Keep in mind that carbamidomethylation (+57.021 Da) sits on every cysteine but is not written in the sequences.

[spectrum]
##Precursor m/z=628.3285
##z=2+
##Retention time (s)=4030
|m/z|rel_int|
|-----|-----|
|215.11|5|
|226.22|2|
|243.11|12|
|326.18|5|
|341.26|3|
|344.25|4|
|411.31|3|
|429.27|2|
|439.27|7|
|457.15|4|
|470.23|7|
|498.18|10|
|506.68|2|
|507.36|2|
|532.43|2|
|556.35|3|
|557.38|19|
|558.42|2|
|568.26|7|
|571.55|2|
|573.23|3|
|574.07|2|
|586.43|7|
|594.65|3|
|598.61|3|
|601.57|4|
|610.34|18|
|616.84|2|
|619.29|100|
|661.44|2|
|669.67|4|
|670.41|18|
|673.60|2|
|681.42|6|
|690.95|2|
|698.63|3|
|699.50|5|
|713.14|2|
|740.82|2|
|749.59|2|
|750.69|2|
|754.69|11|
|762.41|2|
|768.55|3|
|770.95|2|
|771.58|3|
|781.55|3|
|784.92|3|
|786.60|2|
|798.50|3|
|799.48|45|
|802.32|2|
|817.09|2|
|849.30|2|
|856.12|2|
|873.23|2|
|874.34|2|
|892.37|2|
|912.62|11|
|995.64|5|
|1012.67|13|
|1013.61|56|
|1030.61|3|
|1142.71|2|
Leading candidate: IETIEISEDAK(+8) (99%)
Molecular formula: C47[13C]6H90N10[15N]2O22 | Theoretical neutral mass: 1254.6435 Da | Intensity explained: 71% | Bonds covered: 8 of 10 | Taxon: Staphylococcus aureus | Measured neutral mass: 1254.642 Da | Order not fixed by the main ion series: I1-E2, A10-K11
Ion assignments: 226.22 [y2], 243.11 [b2], 326.18 [b3-H2O], 341.26 [y3], 344.25 [b3], 429.27 [a4], 439.27 [b4-H2O], 470.23 [y4], 507.36 [y9++], 557.38 [y5], 586.43 [b5], 619.29 [parent-H2O++], 670.41 [y6], 681.42 [b6-H2O], 699.50 [b6], 768.55 [b7-H2O], 781.55 [y7-H2O], 786.60 [b7], 799.48 [y7], 912.62 [y8], 995.64 [y9-H2O], 1012.67 [b9-H2O], 1013.61 [y9], 1030.61 [b9]

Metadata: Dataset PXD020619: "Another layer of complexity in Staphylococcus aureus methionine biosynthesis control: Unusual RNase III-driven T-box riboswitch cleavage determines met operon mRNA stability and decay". The specimen is from Staphylococcus aureus subsp. aureus str. Newman. Proteins were subjected to digestion with trypsin. Method used for fragmentation: CID. Fragment tolerance: 0.5 m/z.